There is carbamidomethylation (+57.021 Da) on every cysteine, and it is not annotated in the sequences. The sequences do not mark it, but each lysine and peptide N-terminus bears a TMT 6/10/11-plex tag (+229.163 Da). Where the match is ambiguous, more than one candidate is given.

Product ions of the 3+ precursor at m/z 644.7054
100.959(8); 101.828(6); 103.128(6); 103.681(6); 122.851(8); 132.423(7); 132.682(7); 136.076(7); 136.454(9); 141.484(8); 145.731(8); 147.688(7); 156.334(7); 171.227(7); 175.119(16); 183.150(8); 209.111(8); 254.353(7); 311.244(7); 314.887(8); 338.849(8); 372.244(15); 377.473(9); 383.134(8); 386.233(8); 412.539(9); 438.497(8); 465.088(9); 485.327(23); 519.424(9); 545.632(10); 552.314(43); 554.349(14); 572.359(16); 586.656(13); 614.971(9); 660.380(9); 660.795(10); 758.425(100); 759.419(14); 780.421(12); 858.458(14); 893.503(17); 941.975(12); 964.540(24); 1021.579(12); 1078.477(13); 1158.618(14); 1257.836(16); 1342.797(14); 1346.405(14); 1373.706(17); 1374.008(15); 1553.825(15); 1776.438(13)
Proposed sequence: AALSADPLALLDYTLR
ID confidence: high
Modified residues: only the fixed ones
Formula: C85[13C]4H147N20[15N]O26
Error: +0.7 ppm
Share of listed intensity explained: 41%
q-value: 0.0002
Observed mass: 1931.094 Da
Order not shown by the fragments: A1-A2, A5-D6, P7-L8, L11-D12, Y13-L15
What each peak is:
m/z 136.076: Imm-Y
m/z 175.119: y1
m/z 372.244: b2
m/z 485.327: b3
m/z 552.314: y4
m/z 554.349: b4-H2O
m/z 572.359: b4
m/z 758.425: b6
m/z 780.421: y6
m/z 893.503: y7
m/z 964.540: y8
m/z 1021.579: b9-H2O

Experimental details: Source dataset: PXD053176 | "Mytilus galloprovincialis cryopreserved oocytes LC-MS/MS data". Sample: Mytilus galloprovincialis. Recorded for this sample: material: oocytes; multiplexed conditions: seawater control, DMSO 1.5 M, ethylene glycol 1.5 M, each cryoprotectant with flash freezing or monitored slow freezing; fraction: 6. Digestion was done with trypsin. Source instrument: LTQ Orbitrap Elite.